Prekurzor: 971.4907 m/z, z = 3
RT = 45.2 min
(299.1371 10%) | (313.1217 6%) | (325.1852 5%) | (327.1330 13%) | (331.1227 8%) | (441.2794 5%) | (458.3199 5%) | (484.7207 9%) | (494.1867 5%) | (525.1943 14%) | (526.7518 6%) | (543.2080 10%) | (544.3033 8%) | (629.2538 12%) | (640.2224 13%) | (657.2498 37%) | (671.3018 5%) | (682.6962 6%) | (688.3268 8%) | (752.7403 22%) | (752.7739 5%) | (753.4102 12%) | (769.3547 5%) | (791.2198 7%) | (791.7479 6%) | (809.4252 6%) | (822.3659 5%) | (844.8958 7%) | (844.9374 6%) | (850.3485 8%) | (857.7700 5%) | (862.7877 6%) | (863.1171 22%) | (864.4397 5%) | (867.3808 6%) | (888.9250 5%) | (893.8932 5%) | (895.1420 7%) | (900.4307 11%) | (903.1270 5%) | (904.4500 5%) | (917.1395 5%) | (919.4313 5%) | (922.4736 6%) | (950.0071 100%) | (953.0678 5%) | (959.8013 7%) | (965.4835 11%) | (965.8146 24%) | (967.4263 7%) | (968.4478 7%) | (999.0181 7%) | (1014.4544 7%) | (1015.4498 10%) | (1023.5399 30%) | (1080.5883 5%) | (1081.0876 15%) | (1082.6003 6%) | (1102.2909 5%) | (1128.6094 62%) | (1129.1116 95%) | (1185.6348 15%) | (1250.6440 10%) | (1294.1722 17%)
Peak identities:
950.0071: y17++
1129.1116: y20++ isotope
1128.6094: y20++
657.2498: b5
1023.5399: y18++
965.8146: precursor-NH3+++
1185.6348: y21++
525.1943: b4-H2O
327.1330: b2
640.2224: b5-NH3
629.2538: a5
965.4835: precursor-H2O+++
299.1371: a2
543.2080: b4
331.1227: SEN internal
1014.4544: b8
867.3808: b7
844.9374: y15++
809.4252: y14++
917.1395: y24+++
325.1852: NPL internal
494.1867: YSEN internal
Rank 1: YYSENPLFPIANTIADINIDM(ox)IGRR [highly likely, 90%]
Mass error: -1.2 ppm
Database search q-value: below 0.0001
Measured neutral mass: 2911.450 Da
Order not fixed by the main ion series: S3-E4, P6-L7, P9-I10, N12-R25

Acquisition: Sample organism: Flavobacterium sp. F52. Whole-cell proteomics of Flavobacterium strains grown on xyloglucan versus glucose as sole carbon source to identify the machinery for xyloglucan utilisation. Triplicate cultures were compared by label-free quantification, revealing an induced polysaccharide utilisation locus (XyGUL). Sample conditions: material: whole cells; medium: minimal A medium with glucose. The digest was prepared with trypsin. The mass spectrometer was Orbitrap Fusion.